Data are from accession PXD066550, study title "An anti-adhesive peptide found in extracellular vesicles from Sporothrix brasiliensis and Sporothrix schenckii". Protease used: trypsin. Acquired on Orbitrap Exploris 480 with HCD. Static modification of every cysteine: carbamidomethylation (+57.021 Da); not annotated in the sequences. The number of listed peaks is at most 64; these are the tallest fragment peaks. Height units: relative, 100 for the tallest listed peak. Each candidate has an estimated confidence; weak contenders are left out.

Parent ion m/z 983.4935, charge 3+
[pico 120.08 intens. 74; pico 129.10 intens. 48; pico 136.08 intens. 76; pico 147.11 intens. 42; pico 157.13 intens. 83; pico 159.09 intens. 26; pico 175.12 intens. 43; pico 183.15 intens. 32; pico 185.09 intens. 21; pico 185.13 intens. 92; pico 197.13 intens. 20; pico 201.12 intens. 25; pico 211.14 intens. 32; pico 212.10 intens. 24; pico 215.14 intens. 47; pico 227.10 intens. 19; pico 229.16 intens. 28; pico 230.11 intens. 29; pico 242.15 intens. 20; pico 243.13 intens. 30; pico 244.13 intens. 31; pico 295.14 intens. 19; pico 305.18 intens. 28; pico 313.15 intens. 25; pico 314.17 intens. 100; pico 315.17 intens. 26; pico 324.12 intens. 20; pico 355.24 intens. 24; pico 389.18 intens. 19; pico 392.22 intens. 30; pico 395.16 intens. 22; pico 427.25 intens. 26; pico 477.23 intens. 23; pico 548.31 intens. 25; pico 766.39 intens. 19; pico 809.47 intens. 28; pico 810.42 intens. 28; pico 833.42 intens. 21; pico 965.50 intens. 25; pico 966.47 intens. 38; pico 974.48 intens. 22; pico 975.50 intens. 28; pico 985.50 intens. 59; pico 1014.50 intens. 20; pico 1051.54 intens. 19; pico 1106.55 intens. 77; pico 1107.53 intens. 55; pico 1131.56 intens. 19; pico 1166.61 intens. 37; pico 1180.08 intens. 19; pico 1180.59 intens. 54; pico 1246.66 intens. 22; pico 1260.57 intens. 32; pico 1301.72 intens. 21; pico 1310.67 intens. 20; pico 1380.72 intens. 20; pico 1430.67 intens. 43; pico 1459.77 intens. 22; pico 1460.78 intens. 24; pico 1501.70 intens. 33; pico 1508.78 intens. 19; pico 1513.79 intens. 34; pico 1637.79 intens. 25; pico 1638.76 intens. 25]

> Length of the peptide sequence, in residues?
Residue count: 26.

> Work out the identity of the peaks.
y1 +K: 147.11
y3 +TG: 305.18
y4 +S: 392.22
y6 +GV: 548.31
y13: 1380.72
y14 +Q: 1508.78
y15 +E: 1637.79
y18^2+ +QYV: 1014.50
y20^2+ +PS: 1106.55
y21^2+ +F: 1180.08
b2 +AI: 185.13
b3 +E: 314.17
b4 +I: 427.25
y1-H2O: 129.10
a2: 157.13
internal-GVS: 244.13
internal-PSQ-H2O: 295.14
internal-PSQ: 313.15
immonium F: 120.08
immonium Y: 136.08

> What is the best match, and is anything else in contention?
AIEIYFPSQYVEQAELEKFDGVSTGK
Reliability: 99%

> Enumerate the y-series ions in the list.
y1, y3, y4, y6, y13, y14, y15, y18, y20 and y21.

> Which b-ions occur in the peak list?
b2, b3 and b4.